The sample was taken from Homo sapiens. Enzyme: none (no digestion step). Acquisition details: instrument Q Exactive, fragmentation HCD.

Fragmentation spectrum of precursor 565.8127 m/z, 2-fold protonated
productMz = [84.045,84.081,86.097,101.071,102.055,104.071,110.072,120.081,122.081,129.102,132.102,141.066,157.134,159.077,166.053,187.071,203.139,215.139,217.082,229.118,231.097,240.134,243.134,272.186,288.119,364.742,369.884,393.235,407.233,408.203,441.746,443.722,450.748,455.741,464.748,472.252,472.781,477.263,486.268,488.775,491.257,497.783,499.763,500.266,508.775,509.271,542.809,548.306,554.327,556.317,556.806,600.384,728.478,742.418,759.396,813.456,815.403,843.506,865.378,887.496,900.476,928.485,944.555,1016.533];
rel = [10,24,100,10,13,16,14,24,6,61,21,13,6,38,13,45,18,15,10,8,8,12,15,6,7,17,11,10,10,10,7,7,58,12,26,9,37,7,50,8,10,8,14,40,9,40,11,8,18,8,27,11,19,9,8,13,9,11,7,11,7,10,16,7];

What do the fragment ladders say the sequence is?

The precursor appears at m/z 565.8127 with charge 2+; its neutral mass is 1129.611 Da.

The y ladder begins at 19.018 (water plus a proton) and is read from the C-terminus:
y1 132.102: +113.084 = L/I
y2 203.139: +71.037 = A
y 600.384: +397.245 = a gap (residues unknown)
y 728.478: +128.094 = K
y 843.506: +115.028 = D
y 944.555: +101.049 = T
Going from the last y ion to the whole peptide (MH+): 186.06 = perhaps W, or A + D, or E + G (order unknown)

Start at 1.007 (a proton) and follow the b series from the N-terminus:
b 187.071: +186.064 = perhaps W, or A + D, or E + G (order unknown)
b 288.119: +101.048 = T
b 815.403: +527.284 = a gap (residues unknown)
b 928.485: +113.082 = L/I
Whole peptide (MH+, less water) minus the last b ion: 184.12 = perhaps A + L/I (order unknown)

Between the cleavages of b 815.403 and y 600.384, by the precursor mass: 284.16 = perhaps Q + R (order unknown)

That gives [gap 186.064]TDK[gap 284.16]LAL; these steps do not settle the rest. Mass does not tell L from I, so L stands for either.

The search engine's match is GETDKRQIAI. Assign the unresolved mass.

- GE: calculated 186.064, observed 186.064
- RQ: calculated 284.160, observed 284.16
Peptide mass: 1129.609 Da (calculated).

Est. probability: 0.99
Identified fragments: 86.097 [L/I immonium], 187.071 [b2], 500.266 [b9^2+], 159.077 [a2], 472.781 [y8^2+], 556.806 [parent-H2O^2+], 464.748 [b8^2+], 84.081 [K-NH3 immonium], 132.102 [y1], 728.478 [y6], 203.139 [y2], 364.742 [y6^2+], 944.555 [y8], 102.055 [E immonium], 455.741 [b8-H2O^2+], 843.506 [y7], 600.384 [y5], 491.257 [b9-H2O^2+], 928.485 [b8], 408.203 [b7^2+], 101.071 [Q immonium], 84.045 [E-H2O immonium], 217.082 [int. TD], 815.403 [b7], 231.097 [int. ET], 288.119 [b3]